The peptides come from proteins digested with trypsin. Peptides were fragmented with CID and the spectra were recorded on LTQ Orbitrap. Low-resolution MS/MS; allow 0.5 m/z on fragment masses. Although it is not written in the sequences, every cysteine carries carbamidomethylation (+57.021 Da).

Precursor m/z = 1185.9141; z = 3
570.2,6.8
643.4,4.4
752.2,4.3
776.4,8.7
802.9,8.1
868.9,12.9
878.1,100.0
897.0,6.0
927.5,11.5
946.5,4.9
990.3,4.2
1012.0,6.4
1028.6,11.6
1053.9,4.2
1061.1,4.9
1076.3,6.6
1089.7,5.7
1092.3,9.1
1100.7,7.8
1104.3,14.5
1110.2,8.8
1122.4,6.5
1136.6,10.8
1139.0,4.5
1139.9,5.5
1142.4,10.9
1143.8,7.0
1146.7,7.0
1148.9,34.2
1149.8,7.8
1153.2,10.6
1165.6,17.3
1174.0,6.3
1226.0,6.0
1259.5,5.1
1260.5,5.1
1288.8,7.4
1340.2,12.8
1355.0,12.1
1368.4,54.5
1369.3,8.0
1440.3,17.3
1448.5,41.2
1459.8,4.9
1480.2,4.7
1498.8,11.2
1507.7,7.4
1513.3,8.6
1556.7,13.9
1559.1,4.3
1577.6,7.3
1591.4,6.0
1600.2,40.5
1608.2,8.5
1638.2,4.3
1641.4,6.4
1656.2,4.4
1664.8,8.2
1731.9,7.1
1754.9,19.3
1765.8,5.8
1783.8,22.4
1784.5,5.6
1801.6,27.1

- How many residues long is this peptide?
  The peptide is 33 residues long.

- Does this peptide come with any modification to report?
  None.

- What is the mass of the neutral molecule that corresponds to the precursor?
  3554.720 Da. Working: subtract the proton mass 1.00728 from the m/z, then multiply by 3.

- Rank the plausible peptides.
  NIESSECGPSVVIQTTVPFGVQHLEASEADVQK
P(correct): 99%
Could also be: none close

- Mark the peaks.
  643.4  b6-NH3
776.4  y7
868.9  y16-H2O²⁺
878.1  y16²⁺
927.5  y17²⁺
1028.6  y19²⁺
1089.7  y10
1110.2  y31³⁺
1148.9  y21²⁺
1165.6  b22²⁺
1259.5  b12
1340.2  y25²⁺
1355.0  b25²⁺ or y12
1368.4  y26²⁺
1448.5  y27²⁺
1498.8  b28²⁺
1513.3  y28²⁺
1556.7  y29²⁺
1600.2  y30²⁺
1641.4  b31²⁺
1664.8  y31²⁺
1754.9  y16
1783.8  b17-H2O